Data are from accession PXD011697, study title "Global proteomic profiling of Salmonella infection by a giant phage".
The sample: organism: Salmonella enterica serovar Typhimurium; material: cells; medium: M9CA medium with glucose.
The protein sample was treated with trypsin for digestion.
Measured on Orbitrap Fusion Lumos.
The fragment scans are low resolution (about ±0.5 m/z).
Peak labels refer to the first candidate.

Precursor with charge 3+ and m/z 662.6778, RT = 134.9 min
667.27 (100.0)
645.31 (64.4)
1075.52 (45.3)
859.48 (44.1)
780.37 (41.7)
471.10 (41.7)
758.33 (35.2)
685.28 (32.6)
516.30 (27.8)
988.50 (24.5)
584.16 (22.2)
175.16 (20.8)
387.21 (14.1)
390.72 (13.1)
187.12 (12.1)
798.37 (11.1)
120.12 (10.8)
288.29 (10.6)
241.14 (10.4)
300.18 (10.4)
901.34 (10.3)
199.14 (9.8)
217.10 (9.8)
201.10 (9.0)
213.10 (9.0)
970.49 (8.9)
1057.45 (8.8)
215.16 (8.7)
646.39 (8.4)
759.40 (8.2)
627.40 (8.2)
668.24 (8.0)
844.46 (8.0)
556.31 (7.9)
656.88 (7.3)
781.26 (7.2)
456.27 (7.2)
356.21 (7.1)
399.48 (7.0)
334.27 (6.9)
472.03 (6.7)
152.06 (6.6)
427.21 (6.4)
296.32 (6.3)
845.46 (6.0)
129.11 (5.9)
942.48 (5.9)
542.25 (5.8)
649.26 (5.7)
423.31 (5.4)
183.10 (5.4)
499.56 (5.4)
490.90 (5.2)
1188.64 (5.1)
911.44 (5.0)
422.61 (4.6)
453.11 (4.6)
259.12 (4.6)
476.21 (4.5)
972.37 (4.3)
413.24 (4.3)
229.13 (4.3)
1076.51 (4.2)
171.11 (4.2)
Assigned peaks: 175.16: y1 +R | 288.29: y2 +L | 387.21: y3 +V | 516.30: y4 +E | 645.31: y5 +E | 859.48: y7 +TL | 988.50: y8 +E | 1075.52: y9 +S | 1188.64: y10 +L | 241.14: b2 +[+26.0157]-VD | 356.21: b3 +D | 471.10: b4 +D | 584.16: b5 +L | 685.28: b6 +T | 798.37: b7 +L | 911.44: b8 +L | 456.27: b8^2 | 627.40: y5-H2O | 453.11: b4-H2O | 667.27: b6-H2O | 780.37: b7-H2O | 490.90: b9-H2O^2 | 213.10: a2 | 758.33: y6 or y13^2 | 970.49: y8-H2O or a9 | 472.03: b4 isotope | 646.39: y5 isotope | 668.24: b6-H2O isotope | 781.26: b7-H2O isotope | 1076.51: y9 isotope
Rank 1: [+26.0157]-VDDDLTLLSETLEEVLR
Probability correct: 0.75
Neutral mass: 1985.012 Da